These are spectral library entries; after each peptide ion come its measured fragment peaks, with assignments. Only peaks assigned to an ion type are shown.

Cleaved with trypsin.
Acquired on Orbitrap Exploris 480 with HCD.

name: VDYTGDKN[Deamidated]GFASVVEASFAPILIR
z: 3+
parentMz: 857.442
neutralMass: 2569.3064
#1 (120.081 42) "imm F"
#2 (136.076 39) "imm Y"
#3 (169.098 7) "AP internal"
#4 (175.119 25) "y(1)"
#5 (183.077 6) "EA-H2O internal"
#6 (183.150 8) "PI-CO internal"
#7 (187.108 13) "a(2)"
#8 (201.086 5) "EA internal"
#9 (201.124 13) "VE-CO internal"
#10 (211.145 8) "PI internal"
#11 (215.102 19) "b(2)"
#12 (229.119 27) "VE internal"
#13 (288.204 6) "y(2)"
#14 (300.157 7) "VEA internal"
#15 (306.147 5) "FAS internal"
#16 (306.216 10) "y(5)^2"
#17 (324.230 8) "PIL internal"
#18 (378.164 12) "b(3)"
#19 (384.261 6) "y(3)-NH3"
#20 (401.289 11) "y(3)"
#21 (479.213 7) "b(4)"
#22 (585.259 5) "b(11)^2"
#23 (594.400 6) "y(5)-NH3"
#24 (611.423 100) "y(5)"
#25 (619.770 34) "b(12)-H2O^2"
#26 (628.773 15) "b(12)^2"
#27 (651.261 7) "b(6)"
#28 (669.305 10) "b(13)-H2O^2"
#29 (678.312 6) "b(13)^2"
#30 (682.462 79) "y(6)"
#31 (779.362 8) "b(7)"
#32 (792.362 6) "b(15)^2"
#33 (829.531 74) "y(7)"
#34 (916.562 90) "y(8)"
#35 (987.599 76) "y(9)"
#36 (1116.640 73) "y(10)"
#37 (1169.505 11) "b(11)"
#38 (1197.702 6) "y(11)-H2O"
#39 (1215.713 34) "y(11)"
#40 (1238.532 40) "b(12)-H2O"
#41 (1256.538 25) "b(12)"
#42 (1337.592 12) "b(13)-H2O"
#43 (1355.614 21) "b(13)"
#44 (1454.676 6) "b(14)"
Probability: 0.95

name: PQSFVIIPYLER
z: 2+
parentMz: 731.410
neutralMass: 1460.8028
#1 (120.081 17) "imm F"
#2 (136.076 15) "imm Y"
#3 (175.119 26) "y(1)"
#4 (198.088 3) "QS-H2O internal"
#5 (198.124 30) "a(2)"
#6 (213.159 4) "VI internal"
#7 (216.098 10) "QS internal"
#8 (226.119 82) "b(2)"
#9 (235.109 5) "SF internal"
#10 (261.125 4) "PY internal"
#11 (295.139 9) "b(3)-H2O"
#12 (313.151 37) "b(3)"
#13 (334.176 10) "SFV internal"
#14 (345.157 4) "QSF-H2O internal"
#15 (363.165 4) "QSF internal"
#16 (374.208 4) "IPY internal"
#17 (400.222 3) "y(3)-NH3"
#18 (432.225 11) "a(4)"
#19 (442.210 14) "b(4)-H2O"
#20 (447.262 7) "SFVI internal"
#21 (460.218 15) "b(4)"
#22 (462.234 4) "QSFV internal"
#23 (503.254 4) "PYLE internal"
#24 (531.296 8) "a(5)"
#25 (559.290 15) "b(5)"
#26 (660.335 15) "y(5)-NH3"
#27 (672.378 7) "b(6)"
#28 (677.362 64) "y(5)"
#29 (722.901 4) "precursor-NH3^2"
#30 (773.423 6) "y(6)-NH3"
#31 (790.446 41) "y(6)"
#32 (903.530 69) "y(7)"
#33 (1002.598 46) "y(8)"
#34 (1149.666 32) "y(9)"
#35 (1236.700 100) "y(10)"
#36 (1347.725 11) "y(11)-NH3"
#37 (1364.763 9) "y(11)"
Probability: 0.99